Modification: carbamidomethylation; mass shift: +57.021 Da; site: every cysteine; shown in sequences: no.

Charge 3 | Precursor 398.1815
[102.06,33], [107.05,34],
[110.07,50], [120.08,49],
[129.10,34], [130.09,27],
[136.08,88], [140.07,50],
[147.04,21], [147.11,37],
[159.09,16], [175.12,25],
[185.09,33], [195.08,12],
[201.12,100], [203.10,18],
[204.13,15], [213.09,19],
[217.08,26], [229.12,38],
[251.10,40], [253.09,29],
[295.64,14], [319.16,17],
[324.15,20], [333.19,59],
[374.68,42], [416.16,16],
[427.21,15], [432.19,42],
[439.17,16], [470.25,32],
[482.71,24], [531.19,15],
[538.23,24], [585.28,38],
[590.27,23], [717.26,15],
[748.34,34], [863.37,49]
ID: VETN(deam)YDHWK, 99%
Modifications: deamidation on N4 | Molecular formula: C54H73N13O18 | Calculated monoisotopic mass: 1191.5197 Da | Mass error: +2.5 ppm | Protein match: N-acylethanolamine-hydrolyzing acid amidase (NAAA, Q02083) | Protein positions: 284-292 | Protein's organism: Homo sapiens | Observed mass: 1191.523 Da | Residues the ladder does not order: V1-E2
Matched peaks:
[102.06,33] imm E, [107.05,34] ?,
[110.07,50] imm H, [120.08,49] ?,
[129.10,34] y1-H2O, [130.09,27] y1-NH3,
[136.08,88] imm Y, [140.07,50] ?,
[147.04,21] ?, [147.11,37] y1,
[159.09,16] imm W, [175.12,25] ?,
[185.09,33] ?, [195.08,12] ?,
[201.12,100] a2, [203.10,18] ?,
[204.13,15] ?, [213.09,19] ?,
[217.08,26] int TN(deam), [229.12,38] b2,
[251.10,40] ?, [253.09,29] int DH,
[295.64,14] ?, [319.16,17] ?,
[324.15,20] int HW, [333.19,59] y2,
[374.68,42] y5++, [416.16,16] int YDH,
[427.21,15] ?, [432.19,42] y6++,
[439.17,16] int DHW, [470.25,32] y3,
[482.71,24] y7++, [531.19,15] int N(deam)YDH,
[538.23,24] y8-H2O++, [585.28,38] y4,
[590.27,23] ?, [717.26,15] ?,
[748.34,34] y5, [863.37,49] y6

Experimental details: The sample originates from Homo sapiens. Experimental condition: method: Q Exactive, LC-MS/MS. enzyme=trypsin. Fragmented by HCD.